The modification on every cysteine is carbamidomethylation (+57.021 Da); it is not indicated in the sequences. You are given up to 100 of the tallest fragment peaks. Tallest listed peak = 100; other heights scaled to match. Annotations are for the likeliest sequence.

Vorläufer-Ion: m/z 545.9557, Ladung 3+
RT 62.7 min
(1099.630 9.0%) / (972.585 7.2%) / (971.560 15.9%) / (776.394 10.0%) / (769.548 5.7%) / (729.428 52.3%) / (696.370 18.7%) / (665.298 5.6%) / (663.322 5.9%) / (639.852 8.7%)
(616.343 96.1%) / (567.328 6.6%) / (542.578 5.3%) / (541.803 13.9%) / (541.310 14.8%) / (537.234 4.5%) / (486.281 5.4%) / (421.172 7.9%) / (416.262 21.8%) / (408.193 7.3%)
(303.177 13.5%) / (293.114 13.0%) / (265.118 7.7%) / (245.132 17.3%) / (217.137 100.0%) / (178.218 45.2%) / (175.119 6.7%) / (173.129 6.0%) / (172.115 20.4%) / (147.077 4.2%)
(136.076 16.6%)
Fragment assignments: 175.119 y1; 303.177 y2; 416.262 y3; 616.343 y5; 729.428 y6; 971.560 y7; 486.281 y7++; 1099.630 y8; 696.370 y10++; 245.132 b2; 408.193 b3; 537.234 b4; 665.298 b5; 541.310 y8-H2O++; 541.803 y8-NH3++; 217.137 a2; 265.118 int YE-CO; 293.114 int YE; 421.172 int YEQ; 136.076 Imm-Y
Interpretation: MIYEQK[GG]IAELQR, probability 0.99
Modified residues: a diglycine remnant of ubiquitin on K6
Mass error: +0.1 ppm
Backbone bonds with an ion: 9 of 11
Species: Homo sapiens
Precursor neutral mass: 1634.845 Da

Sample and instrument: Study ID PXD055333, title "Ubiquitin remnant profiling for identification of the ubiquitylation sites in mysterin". The sample analysed here came from Homo sapiens. Sample details: strain: HEK293T; material: cells; extract: K-ε-GG ubiquitin remnant peptide enrichment. Enzyme: trypsin. Fragmentation: HCD; instrument: Orbitrap Fusion Lumos.